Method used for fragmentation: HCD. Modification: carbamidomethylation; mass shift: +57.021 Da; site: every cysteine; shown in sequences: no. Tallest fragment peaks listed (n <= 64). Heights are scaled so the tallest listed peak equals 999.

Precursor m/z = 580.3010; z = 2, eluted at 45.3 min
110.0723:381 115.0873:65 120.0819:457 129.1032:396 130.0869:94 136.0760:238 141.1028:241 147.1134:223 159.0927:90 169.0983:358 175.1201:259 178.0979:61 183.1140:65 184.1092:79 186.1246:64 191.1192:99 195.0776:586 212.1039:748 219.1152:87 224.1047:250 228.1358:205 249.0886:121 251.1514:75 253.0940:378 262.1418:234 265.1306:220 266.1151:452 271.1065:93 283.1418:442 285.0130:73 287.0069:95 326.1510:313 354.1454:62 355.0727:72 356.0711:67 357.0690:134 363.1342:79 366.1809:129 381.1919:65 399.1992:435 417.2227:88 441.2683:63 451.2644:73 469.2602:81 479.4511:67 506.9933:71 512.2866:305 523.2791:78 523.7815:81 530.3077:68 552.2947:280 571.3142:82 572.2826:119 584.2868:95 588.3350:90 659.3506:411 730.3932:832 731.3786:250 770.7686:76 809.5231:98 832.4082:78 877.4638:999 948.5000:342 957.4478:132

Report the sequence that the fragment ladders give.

With m/z 580.3010 and charge 2+, the precursor has a neutral mass of 1158.587 Da.

We read the y series from the C-terminus, starting from water plus a proton (19.018):
y1 147.1134: +128.0956 = K
y2 262.1418: +115.0284 = D
y3 399.1992: +137.0574 = H
y4 512.2866: +113.0874 = L/I
y5 659.3506: +147.0640 = F
y6 730.3932: +71.0426 = A
y7 877.4638: +147.0706 = F
y8 948.5000: +71.0362 = A
Step from the last y ion to MH+: 211.09 = a gap that may be N + P (this step gives no order)

b ladder (N-terminus first), start = proton (1.007):
b2 212.1039: +211.0966 = a gap that may be N + P (this step gives no order)
b3 283.1418: +71.0379 = A

The steps fix {211.0966}AFAFLHDK, where a mass stands for residues that they leave open. L stands for leucine or isoleucine, which have the same mass.

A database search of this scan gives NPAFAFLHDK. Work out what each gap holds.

211.0966 = NP (calculated 211.096)
Whole peptide: calculated 1158.582 Da, measured 1158.587.

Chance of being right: 99%
Annotation: y1 = 147.1134; y2 = 262.1418; y3 = 399.1992; y4 = 512.2866; y5 = 659.3506; y6 = 730.3932; y7 = 877.4638; y8 = 948.5000; y9 2+ = 523.2791; b2 = 212.1039; b3 = 283.1418; y1-H2O = 129.1032; y1-NH3 = 130.0869; y3-H2O = 381.1919; b2-NH3 = 195.0776; b3-H2O = 265.1306; b3-NH3 = 266.1151; a2 = 184.1092; int. PA-CO = 141.1028; int. PA = 169.0983; int. AF-CO = 191.1192; int. AF = 219.1152; int. LH = 251.1514; int. HD = 253.0940; int. FAF = 366.1809; int. AFLH = 469.2602; Imm-H = 110.0723; Imm-F = 120.0819; y9 2+ isotope = 523.7815